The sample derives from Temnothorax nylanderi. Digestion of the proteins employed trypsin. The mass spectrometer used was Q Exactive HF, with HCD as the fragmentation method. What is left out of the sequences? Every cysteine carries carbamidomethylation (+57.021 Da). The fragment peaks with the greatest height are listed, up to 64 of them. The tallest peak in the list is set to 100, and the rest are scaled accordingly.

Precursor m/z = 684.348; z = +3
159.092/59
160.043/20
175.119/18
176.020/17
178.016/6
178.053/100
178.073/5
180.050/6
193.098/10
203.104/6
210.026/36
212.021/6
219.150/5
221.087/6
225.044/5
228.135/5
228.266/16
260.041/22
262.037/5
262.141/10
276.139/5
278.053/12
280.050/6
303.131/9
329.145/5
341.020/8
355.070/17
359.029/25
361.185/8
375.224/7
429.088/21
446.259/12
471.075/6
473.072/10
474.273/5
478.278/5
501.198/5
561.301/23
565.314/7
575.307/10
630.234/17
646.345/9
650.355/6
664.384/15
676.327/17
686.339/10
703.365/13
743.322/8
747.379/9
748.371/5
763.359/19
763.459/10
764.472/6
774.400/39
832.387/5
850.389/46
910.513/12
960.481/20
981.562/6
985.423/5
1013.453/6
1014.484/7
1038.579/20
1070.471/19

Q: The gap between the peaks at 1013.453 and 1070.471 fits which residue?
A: Delta = 57.018; match: glycine (G) (residue mass 57.021).

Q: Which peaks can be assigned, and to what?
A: y8 (850.389), y5 (561.301), y19-H2O 2+ (960.481), b11 (1038.579), y7 (763.359), y10 (1070.471), y1 (175.119), y6 (676.327), b7 (664.384), b9 (910.513), b8 (763.459), y3 (361.185), b6 (565.314), y9 (1013.453), b10 (981.562), b5 (478.278), y8-H2O (832.387), int(GAV) (228.135), y4 (474.273)

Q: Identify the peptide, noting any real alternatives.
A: IGAVHSVVFAGYSSDSLADR - 99%

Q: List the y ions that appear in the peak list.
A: y1, y3, y4, y5, y6, y7, y8, y9 and y10.